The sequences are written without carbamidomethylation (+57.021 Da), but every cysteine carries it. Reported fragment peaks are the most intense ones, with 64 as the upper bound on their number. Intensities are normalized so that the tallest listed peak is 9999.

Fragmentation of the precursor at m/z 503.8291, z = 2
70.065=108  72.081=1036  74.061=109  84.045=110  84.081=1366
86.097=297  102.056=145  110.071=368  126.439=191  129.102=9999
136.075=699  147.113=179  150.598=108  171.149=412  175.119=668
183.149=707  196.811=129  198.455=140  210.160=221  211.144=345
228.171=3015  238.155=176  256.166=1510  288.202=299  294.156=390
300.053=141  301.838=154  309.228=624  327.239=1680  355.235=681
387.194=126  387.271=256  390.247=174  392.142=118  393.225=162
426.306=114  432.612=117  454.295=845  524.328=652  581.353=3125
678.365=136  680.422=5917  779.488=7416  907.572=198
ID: VKVVGHVLR - 99%
Modified residues: none; Formula: C46H83N15O10; Calculated monoisotopic mass: 1005.6447 Da; Error: -1.1 ppm; Explained intensity: 67%; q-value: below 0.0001; Protein: Rab GDP dissociation inhibitor (SMACR_01701, A0A8S9A132); Organism: Sordaria macrospora
Explained peaks:
70.065=108[unassigned]  72.081=1036[imm(V)]  74.061=109[unassigned]  84.045=110[unassigned]  84.081=1366[imm(K-NH3)]
86.097=297[imm(L/I)]  102.056=145[unassigned]  110.071=368[imm(H)]  126.439=191[unassigned]  129.102=9999[unassigned]
136.075=699[unassigned]  147.113=179[unassigned]  150.598=108[unassigned]  171.149=412[unassigned]  175.119=668[y1]
183.149=707[unassigned]  196.811=129[unassigned]  198.455=140[unassigned]  210.160=221[b2-H2O]  211.144=345[b2-NH3]
228.171=3015[b2]  238.155=176[unassigned]  256.166=1510[internal VVG]  288.202=299[y2]  294.156=390[internal VGH]
300.053=141[unassigned]  301.838=154[unassigned]  309.228=624[b3-H2O]  327.239=1680[b3]  355.235=681[unassigned]
387.194=126[unassigned]  387.271=256[y3]  390.247=174[y7 2+]  392.142=118[unassigned]  393.225=162[internal VVGH]
426.306=114[b4]  432.612=117[unassigned]  454.295=845[y8 2+]  524.328=652[y4]  581.353=3125[y5]
678.365=136[unassigned]  680.422=5917[y6]  779.488=7416[y7]  907.572=198[unassigned]

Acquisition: The sample was sourced from Sordaria macrospora. Experimental condition: strain: R19027 (wild type); genotype: wild type; genome: PRJNA391581; material: mycelium; time: 7 days; medium: BMM liquid medium; method: trypsin digestion, pH 8. The digesting enzyme was trypsin.